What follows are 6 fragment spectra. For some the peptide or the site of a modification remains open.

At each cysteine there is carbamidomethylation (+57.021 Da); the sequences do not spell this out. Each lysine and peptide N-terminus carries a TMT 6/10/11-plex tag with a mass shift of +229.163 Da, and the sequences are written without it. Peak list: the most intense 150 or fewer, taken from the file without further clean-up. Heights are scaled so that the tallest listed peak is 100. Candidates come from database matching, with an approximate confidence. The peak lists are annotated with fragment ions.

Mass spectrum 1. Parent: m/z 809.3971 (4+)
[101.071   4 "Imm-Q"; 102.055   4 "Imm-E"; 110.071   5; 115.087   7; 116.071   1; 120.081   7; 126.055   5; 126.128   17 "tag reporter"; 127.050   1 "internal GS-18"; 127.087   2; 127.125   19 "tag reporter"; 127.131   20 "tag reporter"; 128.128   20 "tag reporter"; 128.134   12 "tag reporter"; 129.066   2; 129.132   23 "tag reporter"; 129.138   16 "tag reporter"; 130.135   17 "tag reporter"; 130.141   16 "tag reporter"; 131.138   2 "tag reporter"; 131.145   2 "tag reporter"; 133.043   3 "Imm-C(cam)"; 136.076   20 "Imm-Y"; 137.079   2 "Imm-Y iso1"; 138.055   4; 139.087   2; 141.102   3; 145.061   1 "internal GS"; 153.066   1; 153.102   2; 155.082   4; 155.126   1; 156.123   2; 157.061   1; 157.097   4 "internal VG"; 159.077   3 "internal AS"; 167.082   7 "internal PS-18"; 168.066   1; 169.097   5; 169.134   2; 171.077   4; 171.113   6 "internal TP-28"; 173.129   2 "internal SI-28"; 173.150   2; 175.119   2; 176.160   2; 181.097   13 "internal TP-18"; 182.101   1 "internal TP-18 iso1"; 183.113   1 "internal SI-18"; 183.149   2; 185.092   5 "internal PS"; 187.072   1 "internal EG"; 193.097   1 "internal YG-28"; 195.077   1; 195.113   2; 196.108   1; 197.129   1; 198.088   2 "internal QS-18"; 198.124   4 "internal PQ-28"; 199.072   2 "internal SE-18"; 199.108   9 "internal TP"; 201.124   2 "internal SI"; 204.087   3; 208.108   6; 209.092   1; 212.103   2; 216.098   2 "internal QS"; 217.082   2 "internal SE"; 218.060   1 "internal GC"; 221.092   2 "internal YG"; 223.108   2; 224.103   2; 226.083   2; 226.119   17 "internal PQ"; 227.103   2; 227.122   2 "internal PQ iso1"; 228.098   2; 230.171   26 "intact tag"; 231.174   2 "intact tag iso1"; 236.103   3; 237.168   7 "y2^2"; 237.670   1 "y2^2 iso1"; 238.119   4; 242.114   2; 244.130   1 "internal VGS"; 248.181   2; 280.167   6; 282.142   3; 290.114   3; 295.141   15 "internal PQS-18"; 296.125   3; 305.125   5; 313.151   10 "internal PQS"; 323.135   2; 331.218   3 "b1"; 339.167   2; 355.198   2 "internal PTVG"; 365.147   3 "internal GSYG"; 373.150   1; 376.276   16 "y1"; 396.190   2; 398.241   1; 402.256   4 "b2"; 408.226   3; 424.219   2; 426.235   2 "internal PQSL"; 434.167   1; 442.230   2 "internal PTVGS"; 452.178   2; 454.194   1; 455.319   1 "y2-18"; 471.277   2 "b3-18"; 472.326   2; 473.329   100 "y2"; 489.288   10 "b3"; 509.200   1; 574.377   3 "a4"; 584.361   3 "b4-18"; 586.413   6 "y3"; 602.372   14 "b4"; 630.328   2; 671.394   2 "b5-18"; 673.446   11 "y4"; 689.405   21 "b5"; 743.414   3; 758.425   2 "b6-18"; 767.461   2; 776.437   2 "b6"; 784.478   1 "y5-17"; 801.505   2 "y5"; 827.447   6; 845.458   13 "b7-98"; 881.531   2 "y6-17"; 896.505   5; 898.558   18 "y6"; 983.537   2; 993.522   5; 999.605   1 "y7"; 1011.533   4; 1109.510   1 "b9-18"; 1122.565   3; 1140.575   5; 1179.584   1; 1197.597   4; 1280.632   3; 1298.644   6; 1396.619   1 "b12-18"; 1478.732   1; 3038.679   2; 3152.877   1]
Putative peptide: TASISSS(ph)PSEGTPTVGSYGCTPQSLPK (leaning, 65%) / TASISSSPSEGT(ph)PTVGSYGCTPQSLPK (doubtful, 15%) / TASISSSPSEGTPTVGSYGCT(ph)PQSLPK (doubtful, 5%) / other (doubtful, 15%)
Too few site-determining ions to place the modification firmly.
Species: Homo sapiens
Observed mass: 3233.559 Da

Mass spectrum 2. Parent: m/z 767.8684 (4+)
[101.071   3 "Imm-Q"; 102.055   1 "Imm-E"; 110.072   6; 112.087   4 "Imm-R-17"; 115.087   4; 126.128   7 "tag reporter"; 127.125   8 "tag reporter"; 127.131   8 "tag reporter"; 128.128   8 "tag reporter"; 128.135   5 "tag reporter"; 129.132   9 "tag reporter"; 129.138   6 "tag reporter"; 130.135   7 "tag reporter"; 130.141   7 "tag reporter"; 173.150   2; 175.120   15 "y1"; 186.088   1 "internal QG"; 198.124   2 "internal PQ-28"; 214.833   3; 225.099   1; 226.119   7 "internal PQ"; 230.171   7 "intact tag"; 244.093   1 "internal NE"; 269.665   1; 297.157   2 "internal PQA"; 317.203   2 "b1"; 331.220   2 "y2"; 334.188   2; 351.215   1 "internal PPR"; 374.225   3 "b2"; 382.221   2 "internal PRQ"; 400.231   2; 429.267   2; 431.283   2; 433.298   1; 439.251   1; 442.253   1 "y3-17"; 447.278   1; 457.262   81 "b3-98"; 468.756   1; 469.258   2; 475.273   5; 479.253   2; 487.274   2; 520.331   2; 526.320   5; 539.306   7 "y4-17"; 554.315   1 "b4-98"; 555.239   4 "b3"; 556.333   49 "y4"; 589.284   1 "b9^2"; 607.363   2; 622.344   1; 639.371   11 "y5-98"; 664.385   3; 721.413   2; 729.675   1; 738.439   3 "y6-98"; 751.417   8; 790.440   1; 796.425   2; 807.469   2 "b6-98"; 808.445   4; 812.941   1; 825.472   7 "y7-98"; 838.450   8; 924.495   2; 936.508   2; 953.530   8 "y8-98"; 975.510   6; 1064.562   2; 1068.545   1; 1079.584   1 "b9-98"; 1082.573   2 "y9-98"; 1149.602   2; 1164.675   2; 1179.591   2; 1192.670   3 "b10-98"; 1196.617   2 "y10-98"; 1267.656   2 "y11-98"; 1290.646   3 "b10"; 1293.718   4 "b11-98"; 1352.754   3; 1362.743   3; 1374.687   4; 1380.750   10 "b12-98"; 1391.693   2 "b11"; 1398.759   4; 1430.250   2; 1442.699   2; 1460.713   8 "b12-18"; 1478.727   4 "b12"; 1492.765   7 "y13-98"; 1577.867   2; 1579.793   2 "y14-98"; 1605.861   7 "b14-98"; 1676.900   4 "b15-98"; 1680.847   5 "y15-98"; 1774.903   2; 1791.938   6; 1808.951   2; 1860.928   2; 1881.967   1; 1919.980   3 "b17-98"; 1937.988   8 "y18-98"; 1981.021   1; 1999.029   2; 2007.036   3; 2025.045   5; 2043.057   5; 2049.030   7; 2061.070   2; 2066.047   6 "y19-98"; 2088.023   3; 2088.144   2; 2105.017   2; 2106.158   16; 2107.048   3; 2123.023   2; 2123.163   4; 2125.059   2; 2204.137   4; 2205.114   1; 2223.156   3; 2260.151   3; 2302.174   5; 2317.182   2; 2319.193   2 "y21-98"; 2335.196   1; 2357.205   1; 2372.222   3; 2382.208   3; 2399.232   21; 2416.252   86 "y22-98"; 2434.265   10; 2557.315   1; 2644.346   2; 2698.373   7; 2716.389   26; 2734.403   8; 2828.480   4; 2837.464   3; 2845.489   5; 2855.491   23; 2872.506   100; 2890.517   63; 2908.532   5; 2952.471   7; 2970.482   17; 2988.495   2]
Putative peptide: SGT(ph)PPRQGSITSPQANEQSVT(ph)PQRR (confident, 98%)
Mods: phosphorylation on T3 and phosphorylation on T21
Calculated mass: 3067.4440 Da
Species: Homo sapiens
Observed mass: 3067.444 Da
Order not shown by the fragments: P4-S9, P13-T21, P22-Q23

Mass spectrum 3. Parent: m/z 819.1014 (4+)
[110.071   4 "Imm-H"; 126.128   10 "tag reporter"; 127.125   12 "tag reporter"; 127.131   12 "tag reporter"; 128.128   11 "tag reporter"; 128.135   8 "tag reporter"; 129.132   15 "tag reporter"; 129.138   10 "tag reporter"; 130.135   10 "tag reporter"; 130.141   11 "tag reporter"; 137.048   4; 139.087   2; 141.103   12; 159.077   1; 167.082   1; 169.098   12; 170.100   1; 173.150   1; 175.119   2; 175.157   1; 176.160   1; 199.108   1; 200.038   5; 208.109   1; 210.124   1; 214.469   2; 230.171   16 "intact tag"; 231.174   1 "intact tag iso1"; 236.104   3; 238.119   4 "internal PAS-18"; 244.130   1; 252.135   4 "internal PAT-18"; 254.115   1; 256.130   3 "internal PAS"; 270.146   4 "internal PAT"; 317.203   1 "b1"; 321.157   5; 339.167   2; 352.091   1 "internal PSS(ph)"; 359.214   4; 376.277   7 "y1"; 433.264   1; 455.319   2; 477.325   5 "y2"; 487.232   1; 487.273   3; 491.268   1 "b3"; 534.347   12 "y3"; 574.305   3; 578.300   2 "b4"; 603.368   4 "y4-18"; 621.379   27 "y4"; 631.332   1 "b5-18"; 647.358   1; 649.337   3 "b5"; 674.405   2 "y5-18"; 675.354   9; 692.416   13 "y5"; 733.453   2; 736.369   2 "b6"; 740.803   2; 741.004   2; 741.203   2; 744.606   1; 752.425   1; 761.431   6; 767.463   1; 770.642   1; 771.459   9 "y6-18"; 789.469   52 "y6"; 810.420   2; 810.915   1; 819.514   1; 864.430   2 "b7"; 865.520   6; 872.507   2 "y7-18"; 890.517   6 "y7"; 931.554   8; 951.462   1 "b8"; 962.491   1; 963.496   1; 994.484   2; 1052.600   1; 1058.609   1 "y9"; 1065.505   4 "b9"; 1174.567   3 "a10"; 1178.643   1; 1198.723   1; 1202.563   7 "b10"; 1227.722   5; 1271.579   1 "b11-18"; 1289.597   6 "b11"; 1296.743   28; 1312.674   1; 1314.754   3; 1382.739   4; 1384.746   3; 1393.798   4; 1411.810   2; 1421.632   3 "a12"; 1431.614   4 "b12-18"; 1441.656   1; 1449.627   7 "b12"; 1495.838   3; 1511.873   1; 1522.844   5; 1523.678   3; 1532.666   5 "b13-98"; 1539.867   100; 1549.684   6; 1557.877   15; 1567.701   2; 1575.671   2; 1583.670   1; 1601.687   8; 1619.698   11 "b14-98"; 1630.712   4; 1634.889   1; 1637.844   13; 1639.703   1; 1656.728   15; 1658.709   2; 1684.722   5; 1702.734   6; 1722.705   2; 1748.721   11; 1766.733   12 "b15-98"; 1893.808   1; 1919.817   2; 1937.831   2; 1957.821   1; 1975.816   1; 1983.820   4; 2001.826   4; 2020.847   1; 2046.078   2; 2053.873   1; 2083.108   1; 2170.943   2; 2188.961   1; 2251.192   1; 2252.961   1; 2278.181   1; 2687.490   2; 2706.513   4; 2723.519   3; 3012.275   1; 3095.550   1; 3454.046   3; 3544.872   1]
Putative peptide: SSSSASQSNHSCT(ph)SM(ox)PSS(ph)PATPASGTK (tentative, 40%) / SSSSASQSNHSCTS(ph)M(ox)PSS(ph)PATPASGTK (doubtful, 30%) / SSSSASQSNHSCT(ph)SM(ox)PS(ph)SPATPASGTK (doubtful, 10%) / SSSSASQSNHSCTSM(ox)PS(ph)S(ph)PATPASGTK (doubtful, 10%)
Too few site-determining ions to place the modification firmly.
Species: Homo sapiens
Observed mass: 3272.376 Da

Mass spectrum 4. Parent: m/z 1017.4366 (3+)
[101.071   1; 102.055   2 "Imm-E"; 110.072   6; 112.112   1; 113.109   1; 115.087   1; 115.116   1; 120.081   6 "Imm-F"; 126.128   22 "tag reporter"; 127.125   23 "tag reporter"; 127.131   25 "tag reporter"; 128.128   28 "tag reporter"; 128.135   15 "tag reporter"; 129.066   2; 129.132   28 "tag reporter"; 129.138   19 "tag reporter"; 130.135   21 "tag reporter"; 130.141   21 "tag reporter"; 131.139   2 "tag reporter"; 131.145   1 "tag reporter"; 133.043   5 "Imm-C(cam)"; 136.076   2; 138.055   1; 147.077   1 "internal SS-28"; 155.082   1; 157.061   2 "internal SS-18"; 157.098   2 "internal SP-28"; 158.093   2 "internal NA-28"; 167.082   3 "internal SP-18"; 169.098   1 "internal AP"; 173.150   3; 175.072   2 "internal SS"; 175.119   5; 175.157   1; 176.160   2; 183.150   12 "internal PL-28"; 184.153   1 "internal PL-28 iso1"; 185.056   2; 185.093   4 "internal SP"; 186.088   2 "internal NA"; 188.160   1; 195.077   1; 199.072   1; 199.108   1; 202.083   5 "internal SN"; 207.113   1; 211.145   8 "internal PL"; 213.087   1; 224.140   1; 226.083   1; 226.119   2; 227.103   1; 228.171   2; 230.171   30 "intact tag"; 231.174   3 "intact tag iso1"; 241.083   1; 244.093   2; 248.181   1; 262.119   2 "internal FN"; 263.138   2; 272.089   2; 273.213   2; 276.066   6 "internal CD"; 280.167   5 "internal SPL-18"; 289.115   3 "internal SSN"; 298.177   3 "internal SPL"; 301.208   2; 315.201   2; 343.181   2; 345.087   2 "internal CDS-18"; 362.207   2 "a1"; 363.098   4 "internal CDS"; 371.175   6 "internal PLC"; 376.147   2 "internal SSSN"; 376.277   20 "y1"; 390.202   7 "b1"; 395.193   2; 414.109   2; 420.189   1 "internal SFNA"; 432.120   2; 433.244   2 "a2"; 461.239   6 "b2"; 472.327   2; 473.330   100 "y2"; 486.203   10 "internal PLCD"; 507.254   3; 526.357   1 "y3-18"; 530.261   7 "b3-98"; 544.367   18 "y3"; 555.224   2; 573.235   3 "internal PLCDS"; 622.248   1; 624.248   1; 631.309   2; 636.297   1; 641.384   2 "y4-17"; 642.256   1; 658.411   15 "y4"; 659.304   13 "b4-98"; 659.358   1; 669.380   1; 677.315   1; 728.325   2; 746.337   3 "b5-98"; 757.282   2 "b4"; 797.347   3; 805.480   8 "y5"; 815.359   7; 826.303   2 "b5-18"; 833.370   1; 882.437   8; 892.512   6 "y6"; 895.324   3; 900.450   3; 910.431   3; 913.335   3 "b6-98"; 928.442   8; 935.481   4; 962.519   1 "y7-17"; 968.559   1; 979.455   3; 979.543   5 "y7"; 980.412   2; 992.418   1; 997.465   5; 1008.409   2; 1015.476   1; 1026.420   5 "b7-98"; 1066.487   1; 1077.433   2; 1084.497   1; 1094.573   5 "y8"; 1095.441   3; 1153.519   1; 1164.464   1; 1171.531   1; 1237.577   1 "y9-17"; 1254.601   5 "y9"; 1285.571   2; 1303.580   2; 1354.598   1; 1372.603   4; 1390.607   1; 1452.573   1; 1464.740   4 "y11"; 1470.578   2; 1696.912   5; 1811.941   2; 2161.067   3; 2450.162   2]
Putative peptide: CAS(ph)ESS(ph)ISSSNSPLCDSSFNAPK (tentative, 55%) / CAS(ph)ESSISSSNS(ph)PLCDSSFNAPK (doubtful, 25%) / CAS(ph)ESSISS(ph)SNSPLCDSSFNAPK (doubtful, 5%) / CAS(ph)ESSIS(ph)SSNSPLCDSSFNAPK (doubtful, 5%)
Too few site-determining ions to place the modification firmly.
Species: Homo sapiens
Observed mass: 3049.288 Da

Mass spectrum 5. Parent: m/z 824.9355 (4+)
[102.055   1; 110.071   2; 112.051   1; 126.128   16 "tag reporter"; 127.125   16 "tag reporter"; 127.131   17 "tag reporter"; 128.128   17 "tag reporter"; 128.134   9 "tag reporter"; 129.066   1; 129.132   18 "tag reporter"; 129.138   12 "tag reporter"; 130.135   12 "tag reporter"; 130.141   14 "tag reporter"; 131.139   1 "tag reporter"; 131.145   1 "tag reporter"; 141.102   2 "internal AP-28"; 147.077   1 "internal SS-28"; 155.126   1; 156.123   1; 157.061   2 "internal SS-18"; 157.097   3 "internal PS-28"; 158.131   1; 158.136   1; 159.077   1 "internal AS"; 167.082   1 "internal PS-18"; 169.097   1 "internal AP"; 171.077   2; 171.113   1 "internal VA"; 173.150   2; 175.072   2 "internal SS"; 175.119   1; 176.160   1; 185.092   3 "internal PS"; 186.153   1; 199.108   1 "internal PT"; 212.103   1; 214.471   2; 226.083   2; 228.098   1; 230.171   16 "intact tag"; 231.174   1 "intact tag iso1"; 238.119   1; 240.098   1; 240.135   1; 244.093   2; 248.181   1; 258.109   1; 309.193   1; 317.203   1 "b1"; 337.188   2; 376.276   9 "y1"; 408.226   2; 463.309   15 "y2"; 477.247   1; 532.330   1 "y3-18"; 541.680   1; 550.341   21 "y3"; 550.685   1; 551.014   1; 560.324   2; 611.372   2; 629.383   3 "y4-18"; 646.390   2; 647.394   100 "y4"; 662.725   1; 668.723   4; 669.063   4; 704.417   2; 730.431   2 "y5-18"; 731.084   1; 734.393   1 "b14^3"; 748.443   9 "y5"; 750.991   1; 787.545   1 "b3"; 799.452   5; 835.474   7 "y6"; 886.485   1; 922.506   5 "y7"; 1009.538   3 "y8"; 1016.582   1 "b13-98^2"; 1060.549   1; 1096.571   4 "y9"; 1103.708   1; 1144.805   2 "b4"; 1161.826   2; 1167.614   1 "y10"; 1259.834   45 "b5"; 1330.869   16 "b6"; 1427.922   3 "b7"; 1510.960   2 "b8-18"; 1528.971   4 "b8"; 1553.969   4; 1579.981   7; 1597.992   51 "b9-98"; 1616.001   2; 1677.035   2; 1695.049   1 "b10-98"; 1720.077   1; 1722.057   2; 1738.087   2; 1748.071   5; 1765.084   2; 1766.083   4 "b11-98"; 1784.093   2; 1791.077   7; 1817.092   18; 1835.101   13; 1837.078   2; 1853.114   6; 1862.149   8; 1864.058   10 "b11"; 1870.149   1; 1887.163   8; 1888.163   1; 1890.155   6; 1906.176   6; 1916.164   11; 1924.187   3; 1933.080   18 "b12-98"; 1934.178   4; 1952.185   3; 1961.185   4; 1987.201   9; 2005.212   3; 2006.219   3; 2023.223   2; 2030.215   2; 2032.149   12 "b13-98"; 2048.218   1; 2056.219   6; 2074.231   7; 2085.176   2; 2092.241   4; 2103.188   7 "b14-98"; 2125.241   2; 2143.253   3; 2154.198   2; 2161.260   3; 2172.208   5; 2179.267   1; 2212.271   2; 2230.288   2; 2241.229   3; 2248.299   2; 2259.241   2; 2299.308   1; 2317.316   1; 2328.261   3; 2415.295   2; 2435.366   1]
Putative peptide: SLKKDAPTS(ph)PAS(ph)VASSSSTPSSK (fairly confident, 90%)
Mods: phosphorylation on S9 and phosphorylation on S12
Calculated mass: 3295.7125 Da
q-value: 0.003
Species: Homo sapiens
Observed mass: 3295.713 Da
Order not shown by the fragments: L2-K3, S9-A11, S12-V13

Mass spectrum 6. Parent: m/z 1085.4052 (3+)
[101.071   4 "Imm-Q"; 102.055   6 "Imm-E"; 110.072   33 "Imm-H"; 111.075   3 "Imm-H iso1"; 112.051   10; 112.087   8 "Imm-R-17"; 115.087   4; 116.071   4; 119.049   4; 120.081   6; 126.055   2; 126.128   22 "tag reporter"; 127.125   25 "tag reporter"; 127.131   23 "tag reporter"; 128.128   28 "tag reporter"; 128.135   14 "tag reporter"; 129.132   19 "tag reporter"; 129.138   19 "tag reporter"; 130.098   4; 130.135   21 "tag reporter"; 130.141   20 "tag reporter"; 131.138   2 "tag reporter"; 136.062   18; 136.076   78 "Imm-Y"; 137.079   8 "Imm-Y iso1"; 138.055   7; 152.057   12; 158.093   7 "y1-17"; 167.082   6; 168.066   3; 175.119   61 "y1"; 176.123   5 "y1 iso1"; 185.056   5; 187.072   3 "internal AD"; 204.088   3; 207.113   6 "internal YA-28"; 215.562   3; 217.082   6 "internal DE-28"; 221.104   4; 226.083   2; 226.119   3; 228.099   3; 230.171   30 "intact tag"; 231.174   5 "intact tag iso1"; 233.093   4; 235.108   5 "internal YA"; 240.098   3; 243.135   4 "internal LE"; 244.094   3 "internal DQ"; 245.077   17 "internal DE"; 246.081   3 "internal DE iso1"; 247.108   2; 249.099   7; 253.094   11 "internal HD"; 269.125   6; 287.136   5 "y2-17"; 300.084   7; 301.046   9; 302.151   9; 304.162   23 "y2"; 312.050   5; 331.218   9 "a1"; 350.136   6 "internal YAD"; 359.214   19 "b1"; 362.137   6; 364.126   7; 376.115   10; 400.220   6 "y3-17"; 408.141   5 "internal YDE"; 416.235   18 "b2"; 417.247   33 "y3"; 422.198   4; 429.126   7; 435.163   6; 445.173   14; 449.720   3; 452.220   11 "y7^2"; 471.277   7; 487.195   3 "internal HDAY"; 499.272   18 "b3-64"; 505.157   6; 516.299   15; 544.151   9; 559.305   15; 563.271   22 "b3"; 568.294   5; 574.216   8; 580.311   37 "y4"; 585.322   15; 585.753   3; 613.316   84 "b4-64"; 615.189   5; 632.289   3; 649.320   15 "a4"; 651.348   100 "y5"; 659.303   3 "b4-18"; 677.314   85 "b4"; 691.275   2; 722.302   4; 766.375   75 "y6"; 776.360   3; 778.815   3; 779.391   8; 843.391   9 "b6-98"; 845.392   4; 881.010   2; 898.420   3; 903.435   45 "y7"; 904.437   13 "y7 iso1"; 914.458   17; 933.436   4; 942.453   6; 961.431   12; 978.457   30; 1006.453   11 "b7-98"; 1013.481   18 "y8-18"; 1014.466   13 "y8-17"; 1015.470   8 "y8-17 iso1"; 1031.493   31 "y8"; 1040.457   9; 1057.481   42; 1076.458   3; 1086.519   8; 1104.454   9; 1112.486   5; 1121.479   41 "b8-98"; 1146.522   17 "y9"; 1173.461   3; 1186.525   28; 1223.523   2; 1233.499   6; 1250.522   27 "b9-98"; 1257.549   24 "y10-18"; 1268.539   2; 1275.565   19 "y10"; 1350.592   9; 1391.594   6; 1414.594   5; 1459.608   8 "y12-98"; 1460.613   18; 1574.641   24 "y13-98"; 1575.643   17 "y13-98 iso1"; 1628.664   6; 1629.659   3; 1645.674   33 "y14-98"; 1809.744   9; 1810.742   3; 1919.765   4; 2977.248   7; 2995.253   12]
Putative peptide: EGM(ox)NPS(ph)YDEYADS(ph)DEDQHDAYLER (confident, 98%)
Mods: oxidation on M3, phosphorylation on S6 and phosphorylation on S13
Calculated mass: 3253.1947 Da
Species: Homo sapiens
Observed mass: 3253.194 Da
Order not shown by the fragments: P5-D14

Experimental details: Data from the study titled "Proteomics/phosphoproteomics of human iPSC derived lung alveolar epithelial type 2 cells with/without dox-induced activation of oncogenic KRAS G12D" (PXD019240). The specimen is from Homo sapiens. Human iPSC-derived alveolar epithelial type 2 cells (iAEC2s) engineered with a doxycycline-inducible oncogenic KRAS G12D cassette were used to model the earliest events of lung adenocarcinoma initiation. Dox-exposed and vehicle-exposed cells were compared by TMT-labelled deep proteomics and phosphoproteomics; all eight samples were pooled in one TMT set, so every run holds both conditions. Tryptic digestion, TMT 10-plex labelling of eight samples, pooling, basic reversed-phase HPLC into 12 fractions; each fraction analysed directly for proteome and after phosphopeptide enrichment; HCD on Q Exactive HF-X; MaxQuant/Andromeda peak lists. Digest: trypsin. What were the spectra measured on? Q Exactive HF-X. Peaks come from MaxQuant's processed lists, in which most multiply charged fragments are given as 1+.